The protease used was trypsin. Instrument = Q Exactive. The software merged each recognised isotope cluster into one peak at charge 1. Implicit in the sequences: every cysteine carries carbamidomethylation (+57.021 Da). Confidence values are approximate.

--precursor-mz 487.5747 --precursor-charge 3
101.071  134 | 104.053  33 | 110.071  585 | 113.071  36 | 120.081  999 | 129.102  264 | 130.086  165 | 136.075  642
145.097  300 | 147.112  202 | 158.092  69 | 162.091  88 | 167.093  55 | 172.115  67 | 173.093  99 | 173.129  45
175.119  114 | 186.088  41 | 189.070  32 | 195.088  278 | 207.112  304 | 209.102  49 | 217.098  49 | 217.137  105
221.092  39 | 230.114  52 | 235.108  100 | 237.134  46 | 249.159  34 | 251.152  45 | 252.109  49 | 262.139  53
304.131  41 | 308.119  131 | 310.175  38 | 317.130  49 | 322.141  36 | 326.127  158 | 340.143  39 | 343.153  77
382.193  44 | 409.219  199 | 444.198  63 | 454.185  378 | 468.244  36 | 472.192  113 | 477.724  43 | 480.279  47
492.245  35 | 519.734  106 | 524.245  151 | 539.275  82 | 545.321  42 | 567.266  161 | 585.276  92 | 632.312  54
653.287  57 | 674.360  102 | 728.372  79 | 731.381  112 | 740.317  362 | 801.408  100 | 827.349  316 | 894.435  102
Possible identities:
#1 HGMQIYGGHGYIK 99%
Modifications: none; Formula: C66H97N19O17S; Theoretical neutral mass: 1459.7031 Da; Precursor mass error: -0.5 ppm; Share of listed intensity explained: 49%; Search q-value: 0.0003
Fragment assignments:
imm. Y 136.08
imm. H 110.07
b4 454.19
b8-NH3 827.35
b2 195.09
y1-H2O 129.10
y1 147.11
y1-NH3 130.09
b5 567.27
b3 326.13
imm. Q 101.07
b3-H2O 308.12
y7 731.38
b10^2 519.73
y8 894.44
y6 674.36
a5 539.28
a2 167.09
internal GMQ 317.13
internal GGH 252.11
y4 480.28
internal YG 221.09
imm. M 104.05
internal GM 189.07